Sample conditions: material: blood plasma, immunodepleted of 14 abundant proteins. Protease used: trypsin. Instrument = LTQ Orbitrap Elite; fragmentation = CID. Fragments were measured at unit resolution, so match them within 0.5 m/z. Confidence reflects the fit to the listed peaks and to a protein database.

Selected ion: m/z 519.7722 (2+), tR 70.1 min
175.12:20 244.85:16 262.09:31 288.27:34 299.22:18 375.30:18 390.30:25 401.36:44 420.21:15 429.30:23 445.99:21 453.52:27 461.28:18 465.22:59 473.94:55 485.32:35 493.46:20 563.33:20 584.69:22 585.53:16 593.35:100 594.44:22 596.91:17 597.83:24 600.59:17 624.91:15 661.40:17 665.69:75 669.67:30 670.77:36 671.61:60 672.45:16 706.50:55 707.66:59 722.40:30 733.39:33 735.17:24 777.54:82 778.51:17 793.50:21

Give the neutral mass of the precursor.
Computed: 1037.530 Da. Method: (m/z − 1.00728) × 2.

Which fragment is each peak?
| m/z | ion |
|---|---|
| 593.35 | y5+ |
| 777.54 | b7+ |
| 707.66 | y6+ |
| 706.50 | b6+ |
| 262.09 | y2+ |
| 429.30 | b4-NH3+ or y4-NH3+ |
| 594.44 | y5+ isotope |
| 175.12 | y1+ |

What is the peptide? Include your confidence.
{"M(ox)LANFLASR": "very strong, 99%"}

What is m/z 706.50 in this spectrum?
m/z 706.50 is identified as b6+, representing the first 6 residues (MLANFL), charge 1+.